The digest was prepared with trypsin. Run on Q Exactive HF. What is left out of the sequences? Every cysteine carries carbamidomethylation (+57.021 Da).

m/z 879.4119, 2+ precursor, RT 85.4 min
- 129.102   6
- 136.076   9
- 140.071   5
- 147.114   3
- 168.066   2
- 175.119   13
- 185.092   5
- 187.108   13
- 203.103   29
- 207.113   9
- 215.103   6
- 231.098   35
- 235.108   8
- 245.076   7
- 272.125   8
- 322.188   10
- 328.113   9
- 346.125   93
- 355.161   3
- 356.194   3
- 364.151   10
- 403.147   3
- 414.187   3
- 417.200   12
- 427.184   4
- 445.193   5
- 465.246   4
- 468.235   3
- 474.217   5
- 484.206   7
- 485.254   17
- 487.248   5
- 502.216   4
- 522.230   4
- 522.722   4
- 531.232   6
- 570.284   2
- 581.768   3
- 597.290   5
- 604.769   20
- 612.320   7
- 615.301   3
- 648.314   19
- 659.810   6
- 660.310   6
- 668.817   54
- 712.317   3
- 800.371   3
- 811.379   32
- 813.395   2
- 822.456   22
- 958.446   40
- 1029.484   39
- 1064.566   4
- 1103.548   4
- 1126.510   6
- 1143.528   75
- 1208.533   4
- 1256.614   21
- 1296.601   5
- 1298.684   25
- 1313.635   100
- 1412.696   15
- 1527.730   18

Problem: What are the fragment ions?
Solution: 175.12 [y1 +R]; 322.19 [y2 +F]; 485.25 [y3 +Y]; 648.31 [y4 +Y]; 811.38 [y5 +Y]; 958.45 [y6 +F]; 1029.48 [y7 +A]; 1143.53 [y8 +N]; 1256.61 [y9 +L]; 1313.64 [y10 +G]; 1412.70 [y11 +V]; 1527.73 [y12 +D]; 231.10 [b2 +TE]; 346.13 [b3 +D]; 445.19 [b4 +V]; 502.22 [b5 +G]; 615.30 [b6 +L]; 1126.51 [y8-NH3]; 1296.60 [y10-NH3]; 328.11 [b3-H2O]; 427.18 [b4-H2O]; 484.21 [b5-H2O]; 597.29 [b6-H2O]; 712.32 [b7-NH3]; 203.10 [a2]; 417.20 [a4]; 474.22 [a5]; 187.11 [internal DV-CO]; 215.10 [internal DV]; 245.08 [internal ED]; 272.13 [internal DVG]; 356.19 [internal GLNA]; 136.08 [imm Y]

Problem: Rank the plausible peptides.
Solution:
  TEDVGLNAFYYYFR	near certain

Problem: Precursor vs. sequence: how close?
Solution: The theoretical m/z is 879.4121, which gives an error of -0.2 ppm.